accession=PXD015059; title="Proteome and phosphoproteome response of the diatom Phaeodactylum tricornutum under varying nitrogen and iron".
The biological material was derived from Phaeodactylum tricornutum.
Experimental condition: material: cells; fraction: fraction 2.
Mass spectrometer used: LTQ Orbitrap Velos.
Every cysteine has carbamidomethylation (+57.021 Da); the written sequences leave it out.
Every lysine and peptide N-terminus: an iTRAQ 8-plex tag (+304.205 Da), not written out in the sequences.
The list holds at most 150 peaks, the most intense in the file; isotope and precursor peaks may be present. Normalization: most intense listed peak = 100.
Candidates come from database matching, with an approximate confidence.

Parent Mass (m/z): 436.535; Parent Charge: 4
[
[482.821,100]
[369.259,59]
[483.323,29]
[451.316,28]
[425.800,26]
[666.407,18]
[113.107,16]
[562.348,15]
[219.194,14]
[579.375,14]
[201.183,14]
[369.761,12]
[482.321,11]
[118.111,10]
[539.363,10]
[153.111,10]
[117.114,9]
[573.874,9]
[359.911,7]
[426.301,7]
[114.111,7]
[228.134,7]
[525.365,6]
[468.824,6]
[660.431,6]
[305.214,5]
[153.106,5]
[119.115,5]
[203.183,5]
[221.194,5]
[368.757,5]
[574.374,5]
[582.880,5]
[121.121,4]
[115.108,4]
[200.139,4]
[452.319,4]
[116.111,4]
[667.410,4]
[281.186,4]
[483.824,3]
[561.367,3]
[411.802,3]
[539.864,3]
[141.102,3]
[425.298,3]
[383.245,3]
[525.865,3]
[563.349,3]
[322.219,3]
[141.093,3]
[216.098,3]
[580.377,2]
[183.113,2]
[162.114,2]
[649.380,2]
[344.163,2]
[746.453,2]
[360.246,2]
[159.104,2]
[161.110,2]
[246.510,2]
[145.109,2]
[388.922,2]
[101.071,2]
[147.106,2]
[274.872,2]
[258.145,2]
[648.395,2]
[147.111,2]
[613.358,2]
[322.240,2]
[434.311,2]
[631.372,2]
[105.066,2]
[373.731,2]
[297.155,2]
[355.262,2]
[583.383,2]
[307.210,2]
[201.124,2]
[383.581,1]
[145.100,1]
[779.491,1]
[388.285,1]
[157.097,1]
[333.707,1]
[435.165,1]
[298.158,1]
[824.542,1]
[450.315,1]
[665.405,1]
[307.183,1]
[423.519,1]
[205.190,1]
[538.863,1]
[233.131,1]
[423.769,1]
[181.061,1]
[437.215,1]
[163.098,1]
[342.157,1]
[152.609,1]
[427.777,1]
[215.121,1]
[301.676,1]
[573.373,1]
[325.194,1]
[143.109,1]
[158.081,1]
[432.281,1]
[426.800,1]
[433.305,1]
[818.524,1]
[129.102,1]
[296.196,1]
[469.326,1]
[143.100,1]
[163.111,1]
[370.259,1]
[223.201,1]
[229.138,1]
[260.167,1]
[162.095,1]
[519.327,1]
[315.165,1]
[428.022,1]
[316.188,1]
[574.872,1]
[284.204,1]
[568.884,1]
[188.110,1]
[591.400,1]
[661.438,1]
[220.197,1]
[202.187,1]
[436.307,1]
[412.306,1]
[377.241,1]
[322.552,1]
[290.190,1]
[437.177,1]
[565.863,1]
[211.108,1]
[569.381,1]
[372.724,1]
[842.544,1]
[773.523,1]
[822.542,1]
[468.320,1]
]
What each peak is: 451.316 [y1 +K]; 579.375 [y2 +Q]; 290.190 [y2 2+]; 666.407 [y3 +S]; 333.707 [y3 2+]; 779.491 [y4 +I]; 369.259 [b1 2+ +K]; 425.800 [b2 2+ +I]; 482.821 [b3 2+ +N]; 539.363 [b4 2+ +I]; 582.880 [b5 2+ +S]; 433.305 [y1-H2O]; 561.367 [y2-H2O]; 562.348 [y2-NH3]; 648.395 [y3-H2O]; 649.380 [y3-NH3]; 325.194 [y3-NH3 2+]; 573.874 [b5-H2O 2+]; 432.281 [precursor-NH3 4+]; 183.113 [IS-H2O internal]; 200.139 [IN-CO internal]; 201.124 [IS internal]; 216.098 [SQ internal]; 228.134 [IN internal]; 297.155 [NIS-H2O internal]; 315.165 [NIS internal]; 101.071 [Q immonium]; 305.214 [intact tag]; 113.107 [reporter ion]; 114.111 [reporter ion]; 115.108 [reporter ion]; 116.111 [reporter ion]; 117.114 [reporter ion]; 118.111 [reporter ion]; 119.115 [reporter ion]; 121.121 [reporter ion]; 229.138 [IN internal isotope]; 369.761 [b1 2+ isotope]; 370.259 [b1 2+ 2nd isotope]; 426.301 [b2 2+ isotope]; 426.800 [b2 2+ 2nd isotope]; 452.319 [y1 isotope]; 483.323 [b3 2+ isotope]; 483.824 [b3 2+ 2nd isotope]; 539.864 [b4 2+ isotope]; 563.349 [y2-NH3 isotope]; 574.374 [b5-H2O 2+ isotope]; 574.872 [b5-H2O 2+ 2nd isotope]; 580.377 [y2 isotope]; 583.383 [b5 2+ isotope]; 667.410 [y3 isotope]
Plausible peptides:
  KINISQK, probability 0.99
Backbone bonds with an ion: 6 of 6